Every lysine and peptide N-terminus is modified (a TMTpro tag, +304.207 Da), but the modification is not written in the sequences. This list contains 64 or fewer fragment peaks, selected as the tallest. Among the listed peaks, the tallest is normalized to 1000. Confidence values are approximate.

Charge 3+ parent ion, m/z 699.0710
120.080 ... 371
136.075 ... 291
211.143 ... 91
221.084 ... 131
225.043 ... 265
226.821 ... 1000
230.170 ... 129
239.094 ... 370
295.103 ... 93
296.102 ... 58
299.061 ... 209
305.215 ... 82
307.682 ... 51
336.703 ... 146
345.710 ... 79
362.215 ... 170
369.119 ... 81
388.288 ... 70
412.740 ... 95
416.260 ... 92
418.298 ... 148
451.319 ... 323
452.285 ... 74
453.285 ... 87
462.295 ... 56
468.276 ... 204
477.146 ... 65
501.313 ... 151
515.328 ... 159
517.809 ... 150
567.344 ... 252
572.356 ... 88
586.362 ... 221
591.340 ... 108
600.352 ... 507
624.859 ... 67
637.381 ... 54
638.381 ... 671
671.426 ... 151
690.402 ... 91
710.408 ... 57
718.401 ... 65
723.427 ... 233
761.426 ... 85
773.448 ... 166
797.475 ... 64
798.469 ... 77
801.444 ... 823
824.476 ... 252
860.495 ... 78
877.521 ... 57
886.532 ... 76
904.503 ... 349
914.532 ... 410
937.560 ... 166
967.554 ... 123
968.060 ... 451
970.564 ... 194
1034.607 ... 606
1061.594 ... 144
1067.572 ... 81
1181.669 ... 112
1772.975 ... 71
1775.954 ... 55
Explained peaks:
120.08: Imm-F
136.08: Imm-Y
211.14: int(PL)
305.22: whole tag
362.22: y7²⁺
412.74: y8²⁺
416.26: y4
468.28: b1
515.33: y5
517.81: y10²⁺
567.34: b2
586.36: y6
591.34: y11²⁺
638.38: b3
723.43: y7
773.45: a4
801.44: b4
824.48: y8
886.53: a5
914.53: b5
937.56: y9
1034.61: y10
1061.59: b6
1181.67: y11
ID: YVAYLFPLTHAVAAVR
Estimated confidence: 99%
Other possibilities: none in contention
Modifications: only the fixed ones; Molecular formula: C95[13C]7H156N22[15N]2O23; Monoisotopic mass: 2094.1951 Da; Intensity explained: 48%; Observed mass: 2094.191 Da

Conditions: The sample derives from Bdellovibrio bacteriovorus HD100. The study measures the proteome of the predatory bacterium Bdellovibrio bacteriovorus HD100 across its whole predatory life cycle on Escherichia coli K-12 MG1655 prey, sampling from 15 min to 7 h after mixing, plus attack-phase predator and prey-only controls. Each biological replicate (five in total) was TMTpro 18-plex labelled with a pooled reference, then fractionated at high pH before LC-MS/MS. Sample conditions: strain: HD100 and K-12 MG1655; material: cell pellet; genotype: wild type; medium: Ca/HEPES buffer. Enzyme: trypsin. The experiment used Orbitrap Fusion Lumos as its mass spectrometer.